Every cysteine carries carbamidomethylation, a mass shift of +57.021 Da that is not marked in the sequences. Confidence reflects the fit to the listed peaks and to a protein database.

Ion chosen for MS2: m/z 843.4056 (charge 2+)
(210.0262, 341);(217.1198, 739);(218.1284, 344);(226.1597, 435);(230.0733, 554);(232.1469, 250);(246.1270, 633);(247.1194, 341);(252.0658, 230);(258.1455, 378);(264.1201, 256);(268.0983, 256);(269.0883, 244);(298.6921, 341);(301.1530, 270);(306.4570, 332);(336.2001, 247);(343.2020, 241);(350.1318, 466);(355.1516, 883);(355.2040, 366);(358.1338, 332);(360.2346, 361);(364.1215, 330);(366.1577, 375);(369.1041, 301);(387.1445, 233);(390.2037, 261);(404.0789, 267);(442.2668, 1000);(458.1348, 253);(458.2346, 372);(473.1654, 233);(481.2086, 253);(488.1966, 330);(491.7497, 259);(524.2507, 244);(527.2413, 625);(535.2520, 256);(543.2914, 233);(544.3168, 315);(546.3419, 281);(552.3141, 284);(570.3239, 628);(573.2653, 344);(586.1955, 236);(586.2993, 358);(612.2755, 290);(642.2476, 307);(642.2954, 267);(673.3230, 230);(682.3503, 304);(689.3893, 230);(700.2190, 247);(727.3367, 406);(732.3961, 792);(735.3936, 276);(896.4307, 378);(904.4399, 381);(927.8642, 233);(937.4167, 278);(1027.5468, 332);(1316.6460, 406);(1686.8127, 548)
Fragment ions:
217.1198 → y2
301.1530 → b3
442.2668 → y4
552.3141 → y5-18
570.3239 → y5
642.2476 → b6-17
1027.5468 → y9
Proposed sequence: SVNDQDPNFVQPKPT, probability 0.75
Precursor neutral mass: 1684.797 Da

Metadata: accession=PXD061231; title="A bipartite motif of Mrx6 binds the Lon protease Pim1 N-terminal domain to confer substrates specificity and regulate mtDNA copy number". Material from Saccharomyces cerevisiae was analysed. Sample details: material: mitochondria. Digested with trypsin. Spectra were acquired on impact II. Fragment peaks have been charge-reduced to 1+ wherever their charge could be determined.